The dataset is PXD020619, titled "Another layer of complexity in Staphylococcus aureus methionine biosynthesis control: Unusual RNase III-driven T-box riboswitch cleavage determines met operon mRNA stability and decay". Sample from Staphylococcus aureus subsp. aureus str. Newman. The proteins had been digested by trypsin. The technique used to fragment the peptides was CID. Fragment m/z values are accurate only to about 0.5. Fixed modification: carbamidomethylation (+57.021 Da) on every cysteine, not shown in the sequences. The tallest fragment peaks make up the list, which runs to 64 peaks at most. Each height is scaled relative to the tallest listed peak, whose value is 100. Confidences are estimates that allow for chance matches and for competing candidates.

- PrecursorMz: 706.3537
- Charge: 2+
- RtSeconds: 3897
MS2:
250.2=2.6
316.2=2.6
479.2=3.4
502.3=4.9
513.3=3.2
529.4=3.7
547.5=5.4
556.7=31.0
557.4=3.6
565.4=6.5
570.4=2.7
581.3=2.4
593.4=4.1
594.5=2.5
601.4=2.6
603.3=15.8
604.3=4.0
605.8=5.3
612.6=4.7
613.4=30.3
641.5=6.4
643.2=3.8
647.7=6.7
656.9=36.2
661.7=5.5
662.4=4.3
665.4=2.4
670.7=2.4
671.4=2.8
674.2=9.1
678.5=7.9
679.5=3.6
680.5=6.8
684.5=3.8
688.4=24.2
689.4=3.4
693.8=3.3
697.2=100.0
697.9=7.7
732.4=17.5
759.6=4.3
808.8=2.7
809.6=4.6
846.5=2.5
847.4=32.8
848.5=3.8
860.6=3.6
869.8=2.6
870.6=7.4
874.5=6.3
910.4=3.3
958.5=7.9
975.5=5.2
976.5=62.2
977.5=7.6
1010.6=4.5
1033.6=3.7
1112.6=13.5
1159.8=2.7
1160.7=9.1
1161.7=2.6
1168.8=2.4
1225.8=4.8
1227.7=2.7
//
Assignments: 316.2 y2, 502.3 y3, 556.7 y8^2, 565.4 b5, 603.3 y4, 604.3 y4 13C, 613.4 y9^2, 656.9 y10^2, 662.4 b6-H2O, 680.5 b6, 697.2 precursor-H2O^2, 732.4 y5, 809.6 b7, 847.4 y6, 848.5 y6 13C, 910.4 b8, 958.5 y7-H2O, 976.5 y7, 977.5 y7 13C, 1112.6 y8, 1225.8 y9, 1227.7 b10
Candidates:
1. VSLK[+8.0142]EDETWMR[+10.0083]	99%
Modified residues: a heavy SILAC label on K4 and a heavy SILAC label on R11
Molecular formula: C48[13C]12H96N10[15N]6O20S
Monoisotopic mass: 1410.6932 Da
Error: -0.3 ppm
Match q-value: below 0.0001
Organism: Staphylococcus aureus
Stretches of unproven order: none